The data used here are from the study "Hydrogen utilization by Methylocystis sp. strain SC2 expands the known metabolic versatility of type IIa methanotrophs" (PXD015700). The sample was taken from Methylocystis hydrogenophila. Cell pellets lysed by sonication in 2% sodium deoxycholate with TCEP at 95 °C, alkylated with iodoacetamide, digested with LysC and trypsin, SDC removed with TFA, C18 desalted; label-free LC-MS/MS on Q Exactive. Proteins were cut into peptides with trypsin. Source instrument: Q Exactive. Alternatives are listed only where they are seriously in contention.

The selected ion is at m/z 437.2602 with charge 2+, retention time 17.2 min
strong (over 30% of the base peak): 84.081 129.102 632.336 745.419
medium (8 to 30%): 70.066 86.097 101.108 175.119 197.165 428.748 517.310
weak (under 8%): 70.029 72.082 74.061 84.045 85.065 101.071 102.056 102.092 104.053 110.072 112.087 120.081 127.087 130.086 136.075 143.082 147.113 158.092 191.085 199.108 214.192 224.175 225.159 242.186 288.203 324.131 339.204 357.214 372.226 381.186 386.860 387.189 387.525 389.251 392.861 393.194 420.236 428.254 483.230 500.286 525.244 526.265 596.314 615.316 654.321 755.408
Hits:
#1 KLDQTLR (prob. 99%)
Modified residues: none
Precursor error: -2.4 ppm
Explained intensity: 64%
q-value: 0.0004
Precursor neutral mass: 872.506 Da
Peak annotations: 74.06 imm(T) | 84.05 imm(Q-NH3) | 84.08 imm(K-NH3) | 86.10 imm(L/I) | 101.07 imm(Q) | 101.11 a1+ | 112.09 imm(R-NH3) | 158.09 y1-NH3+ | 175.12 y1+ | 214.19 a2+ | 224.18 b2-H2O+ | 225.16 b2-NH3+ | 242.19 b2+ | 288.20 y2+ | 339.20 b3-H2O+ | 357.21 b3+ | 372.23 y3-NH3+ | 389.25 y3+ | 428.25 p-H2O++ | 428.75 p-NH3++ | 500.29 y4-NH3+ | 517.31 y4+ | 632.34 y5+ | 745.42 y6+